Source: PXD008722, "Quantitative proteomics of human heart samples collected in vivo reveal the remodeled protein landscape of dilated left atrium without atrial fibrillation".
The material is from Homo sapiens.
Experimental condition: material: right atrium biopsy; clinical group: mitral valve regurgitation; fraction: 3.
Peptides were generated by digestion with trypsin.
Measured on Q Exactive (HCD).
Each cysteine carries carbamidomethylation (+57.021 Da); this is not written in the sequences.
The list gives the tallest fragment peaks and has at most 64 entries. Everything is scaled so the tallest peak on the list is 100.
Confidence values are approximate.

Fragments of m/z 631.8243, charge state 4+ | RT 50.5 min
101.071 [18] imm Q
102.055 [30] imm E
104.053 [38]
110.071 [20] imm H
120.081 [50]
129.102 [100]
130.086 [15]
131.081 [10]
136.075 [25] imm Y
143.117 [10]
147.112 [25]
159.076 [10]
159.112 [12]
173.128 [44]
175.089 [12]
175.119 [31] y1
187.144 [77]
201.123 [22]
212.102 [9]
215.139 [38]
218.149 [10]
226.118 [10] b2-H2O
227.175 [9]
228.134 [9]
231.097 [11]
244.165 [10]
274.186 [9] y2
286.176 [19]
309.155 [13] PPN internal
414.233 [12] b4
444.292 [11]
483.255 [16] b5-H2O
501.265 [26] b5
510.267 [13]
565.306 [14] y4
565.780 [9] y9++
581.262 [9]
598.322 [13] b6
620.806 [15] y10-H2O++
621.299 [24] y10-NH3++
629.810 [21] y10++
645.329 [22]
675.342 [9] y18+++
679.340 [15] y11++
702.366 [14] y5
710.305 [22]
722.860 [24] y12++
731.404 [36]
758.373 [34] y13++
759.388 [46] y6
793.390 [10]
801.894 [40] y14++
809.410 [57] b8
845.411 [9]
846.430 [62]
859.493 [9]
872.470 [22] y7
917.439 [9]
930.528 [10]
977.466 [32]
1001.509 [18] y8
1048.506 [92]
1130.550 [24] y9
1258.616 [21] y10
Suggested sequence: DKGLSPPNLSASVQEELGHQYVR (confidence 99%)
Molecular formula: C109H174N32O37 | Precursor mass error: -1.5 ppm | Matched intensity: 42% | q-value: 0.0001 | Taxon: Homo sapiens | Residues the ladder does not order: D1-L4, P7-N8, Q20-Y21